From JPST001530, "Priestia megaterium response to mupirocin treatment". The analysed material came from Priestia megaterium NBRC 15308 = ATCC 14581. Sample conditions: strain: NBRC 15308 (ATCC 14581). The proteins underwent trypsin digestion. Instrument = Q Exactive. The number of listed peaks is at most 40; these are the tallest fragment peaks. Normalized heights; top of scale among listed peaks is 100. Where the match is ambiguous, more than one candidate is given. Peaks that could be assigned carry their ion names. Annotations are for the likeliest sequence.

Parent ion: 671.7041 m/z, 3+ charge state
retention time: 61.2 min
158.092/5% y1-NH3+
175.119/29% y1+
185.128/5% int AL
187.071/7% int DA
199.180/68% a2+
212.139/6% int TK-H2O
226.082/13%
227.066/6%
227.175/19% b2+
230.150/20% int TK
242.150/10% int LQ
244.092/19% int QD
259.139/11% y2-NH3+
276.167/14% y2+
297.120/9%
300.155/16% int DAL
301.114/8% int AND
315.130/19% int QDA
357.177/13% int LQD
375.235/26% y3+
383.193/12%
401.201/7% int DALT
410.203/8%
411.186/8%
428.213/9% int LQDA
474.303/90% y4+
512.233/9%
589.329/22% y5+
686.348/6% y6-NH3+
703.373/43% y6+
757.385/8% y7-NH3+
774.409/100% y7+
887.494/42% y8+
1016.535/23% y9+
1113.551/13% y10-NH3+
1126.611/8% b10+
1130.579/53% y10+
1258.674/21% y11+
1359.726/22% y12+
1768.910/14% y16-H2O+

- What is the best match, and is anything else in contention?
  ILQDALTKNEIANDVVTR, very strong, 99%

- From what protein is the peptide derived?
  2-oxoglutarate dehydrogenase E1 component (sucA, A0A0B6AC52), residues 936 to 953.

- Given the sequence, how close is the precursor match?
  The calculated value is m/z 671.7040, and the resulting error is +0.1 ppm.

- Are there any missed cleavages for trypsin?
  1, located after K8.

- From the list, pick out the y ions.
  y1, y2, y3, y4, y5, y6, y7, y8, y9, y10, y11 and y12.